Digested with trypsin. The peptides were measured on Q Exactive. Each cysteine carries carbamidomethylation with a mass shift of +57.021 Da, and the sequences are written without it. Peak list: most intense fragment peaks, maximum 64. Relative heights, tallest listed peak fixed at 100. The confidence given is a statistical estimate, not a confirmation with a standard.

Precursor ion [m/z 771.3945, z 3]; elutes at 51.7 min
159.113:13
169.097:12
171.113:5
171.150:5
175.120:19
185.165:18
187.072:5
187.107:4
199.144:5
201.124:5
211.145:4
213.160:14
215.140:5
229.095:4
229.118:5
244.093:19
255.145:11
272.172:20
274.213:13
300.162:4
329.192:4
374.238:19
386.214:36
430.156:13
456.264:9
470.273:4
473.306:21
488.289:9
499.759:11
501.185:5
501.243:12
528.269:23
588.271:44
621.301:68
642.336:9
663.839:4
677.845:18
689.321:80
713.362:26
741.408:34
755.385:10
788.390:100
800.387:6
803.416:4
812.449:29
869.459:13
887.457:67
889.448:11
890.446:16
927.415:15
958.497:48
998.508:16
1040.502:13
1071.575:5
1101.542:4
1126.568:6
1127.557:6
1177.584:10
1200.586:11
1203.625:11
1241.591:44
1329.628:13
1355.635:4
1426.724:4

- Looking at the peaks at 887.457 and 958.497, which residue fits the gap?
  The gap comes to 71.040. The residue that fits is alanine (A), residue mass 71.037.

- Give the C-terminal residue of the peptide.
  R (arginine).

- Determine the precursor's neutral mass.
  2311.162 Da = 3 × (m/z − 1.00728).

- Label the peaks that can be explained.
  y1 +R at 175.120, y2 +P at 272.172, y3 +N at 386.214, y4 +D at 501.243, y5 +S at 588.271, y6 +T at 689.321, y7 +V at 788.390, y8 +V at 887.457, y9 +A at 958.497, y10 +L at 1071.575, b6 at 642.336, b7 +V at 741.408, b8 +A at 812.449, b9 +G at 869.459, b10 +E at 998.508, b10++ at 499.759, b11++ +G at 528.269, b12 +A at 1126.568, b13 +D at 1241.591, b13++ at 621.301, b14++ +L at 677.845, b15++ +A at 713.362, y2-NH3 at 255.145, b17-H2O++ at 803.416, internal-AV at 171.113, internal-VV-CO at 171.150, internal-GE at 187.072, internal-VV at 199.144, internal-VT at 201.124, internal-PL at 211.145, internal-DL at 229.118, internal-GEG at 244.093

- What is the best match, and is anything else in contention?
  RPLM[Oxidation]GAVAGEGADLAVVTSDNPR
Estimated confidence: 0.99

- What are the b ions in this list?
  b6, b7, b8, b9, b10, b11, b12, b13, b14 and b15.